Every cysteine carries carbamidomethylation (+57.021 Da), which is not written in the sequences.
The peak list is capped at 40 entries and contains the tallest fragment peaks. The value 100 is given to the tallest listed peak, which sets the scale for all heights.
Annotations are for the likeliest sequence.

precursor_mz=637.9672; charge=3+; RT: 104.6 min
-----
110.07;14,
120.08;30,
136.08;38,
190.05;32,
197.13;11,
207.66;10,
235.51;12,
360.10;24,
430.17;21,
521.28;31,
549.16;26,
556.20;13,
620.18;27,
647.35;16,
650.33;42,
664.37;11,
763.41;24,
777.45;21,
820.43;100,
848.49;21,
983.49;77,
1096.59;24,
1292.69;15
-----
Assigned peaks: 120.08 = F immonium, 136.08 = Y immonium, 190.05 = b1, 197.13 = int. PV, 360.10 = int. EDD, 521.28 = y4, 549.16 = b4, 620.18 = b5, 650.33 = y5, 763.41 = y6, 820.43 = y7, 983.49 = y8, 1096.59 = y9, 1292.69 = y11
Interpretation: [Acetyl]-M[Oxidation]EDDAPVIYGLEFQAR
Reliability: secure
Other possibilities: none
Formula: C84H126N20O29S | Monoisotopic mass: 1910.8720 Da | Intensity explained: 78% | Backbone bonds with an ion: 9 of 15 | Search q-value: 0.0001 | Species: Rattus norvegicus

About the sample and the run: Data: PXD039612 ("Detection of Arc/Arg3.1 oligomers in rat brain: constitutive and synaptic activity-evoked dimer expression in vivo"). The sample was sourced from Rattus norvegicus. The proteins had been digested by trypsin. The mass spectrometer used was Orbitrap Exploris 480, with HCD as the fragmentation method.